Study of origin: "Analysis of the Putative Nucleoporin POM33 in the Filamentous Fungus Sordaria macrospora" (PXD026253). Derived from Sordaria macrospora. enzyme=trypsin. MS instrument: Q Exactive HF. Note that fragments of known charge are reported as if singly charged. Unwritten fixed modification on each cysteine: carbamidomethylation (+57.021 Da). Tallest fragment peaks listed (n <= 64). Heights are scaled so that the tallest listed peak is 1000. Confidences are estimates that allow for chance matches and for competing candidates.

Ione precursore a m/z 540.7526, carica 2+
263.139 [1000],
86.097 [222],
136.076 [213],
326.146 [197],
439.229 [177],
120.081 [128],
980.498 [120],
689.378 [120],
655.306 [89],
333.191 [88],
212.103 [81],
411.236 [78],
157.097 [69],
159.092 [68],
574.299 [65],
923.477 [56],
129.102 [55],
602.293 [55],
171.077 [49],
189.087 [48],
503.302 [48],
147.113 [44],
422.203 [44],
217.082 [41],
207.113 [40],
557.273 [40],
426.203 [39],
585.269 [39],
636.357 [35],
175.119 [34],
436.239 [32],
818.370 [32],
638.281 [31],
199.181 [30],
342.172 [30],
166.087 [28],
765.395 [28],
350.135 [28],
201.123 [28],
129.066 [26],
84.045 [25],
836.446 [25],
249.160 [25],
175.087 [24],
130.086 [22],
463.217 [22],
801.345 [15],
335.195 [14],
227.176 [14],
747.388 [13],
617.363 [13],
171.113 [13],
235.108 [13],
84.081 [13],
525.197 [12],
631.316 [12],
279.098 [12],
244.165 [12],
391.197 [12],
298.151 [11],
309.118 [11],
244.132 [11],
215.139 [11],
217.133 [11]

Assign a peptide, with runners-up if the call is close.
TDPNNLYPF
Reliability: very likely

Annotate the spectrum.
y2 263.139 | Imm-L/I 86.097 | Imm-Y 136.076 | int(PNN) 326.146 | int(PNNL) 439.229 | Imm-F 120.081 | b6 655.306 | int(PN) 212.103 | int(PNNLY) 602.293 | a2 189.087 | b2 217.082 | y3 426.203 | b7 818.370 | b6-NH3 638.281 | y1 166.087 | b7-NH3 801.345 | b5-NH3 525.197 | int(NLY) 391.197